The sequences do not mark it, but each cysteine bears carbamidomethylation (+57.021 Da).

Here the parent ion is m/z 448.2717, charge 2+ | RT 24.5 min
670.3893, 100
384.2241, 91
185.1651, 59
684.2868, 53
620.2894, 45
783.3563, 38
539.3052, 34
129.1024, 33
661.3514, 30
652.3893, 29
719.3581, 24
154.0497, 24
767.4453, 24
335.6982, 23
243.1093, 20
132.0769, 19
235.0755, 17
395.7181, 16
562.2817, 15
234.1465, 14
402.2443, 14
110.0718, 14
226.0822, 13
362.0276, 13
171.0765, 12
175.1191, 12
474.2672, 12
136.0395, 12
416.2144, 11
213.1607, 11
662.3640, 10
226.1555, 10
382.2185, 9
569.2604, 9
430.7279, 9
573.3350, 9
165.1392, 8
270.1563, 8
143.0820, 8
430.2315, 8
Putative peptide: KPPVTTPR
Estimated confidence: secure, 99%
Calculated monoisotopic mass: 894.5287 Da
Precursor error: +0.2 ppm
Share of listed intensity explained: 30%
Backbone bonds with an ion: 5 of 7
Peaks accounted for: 175.12: y_1, 226.16: b_2, 335.70: y_6^2, 384.22: y_7^2, 474.27: y_4, 573.34: y_5, 670.39: y_6, 767.45: y_7

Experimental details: Proteolysis was carried out with trypsin. Fragmentation by HCD.